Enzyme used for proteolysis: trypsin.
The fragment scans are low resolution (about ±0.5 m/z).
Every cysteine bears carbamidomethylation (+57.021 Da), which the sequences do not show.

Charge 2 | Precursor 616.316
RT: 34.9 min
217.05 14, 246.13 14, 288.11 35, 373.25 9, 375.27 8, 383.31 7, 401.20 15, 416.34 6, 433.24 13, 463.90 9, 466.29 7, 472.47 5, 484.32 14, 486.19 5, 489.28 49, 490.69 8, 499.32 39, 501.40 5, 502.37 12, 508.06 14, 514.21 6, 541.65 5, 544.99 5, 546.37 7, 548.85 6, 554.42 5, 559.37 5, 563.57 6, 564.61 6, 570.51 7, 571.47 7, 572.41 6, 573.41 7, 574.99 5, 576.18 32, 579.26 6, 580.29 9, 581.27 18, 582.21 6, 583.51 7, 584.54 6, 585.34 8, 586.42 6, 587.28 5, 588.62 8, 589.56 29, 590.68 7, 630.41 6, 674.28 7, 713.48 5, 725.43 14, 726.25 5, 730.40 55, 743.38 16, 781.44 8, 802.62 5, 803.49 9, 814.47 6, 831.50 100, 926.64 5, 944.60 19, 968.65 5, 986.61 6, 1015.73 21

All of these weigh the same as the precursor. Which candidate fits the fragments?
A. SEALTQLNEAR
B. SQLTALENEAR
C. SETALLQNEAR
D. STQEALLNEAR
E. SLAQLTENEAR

The answer is SEALTQLNEAR, option A.

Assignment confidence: 99%
Fragment assignments: 217.05 -> b2, 246.13 -> y2, 288.11 -> b3, 373.25 -> a4, 375.27 -> y3, 383.31 -> b4-H2O, 401.20 -> b4, 416.34 -> y7++, 463.90 -> y8-H2O++, 484.32 -> b5-H2O, 489.28 -> y4, 499.32 -> y9-H2O++, 502.37 -> b5, 585.34 -> y5-NH3, 630.41 -> b6, 725.43 -> b7-H2O, 726.25 -> b7-H2O isotope, 730.40 -> y6, 743.38 -> b7, 814.47 -> y7-NH3, 831.50 -> y7, 944.60 -> y8, 986.61 -> b9, 1015.73 -> y9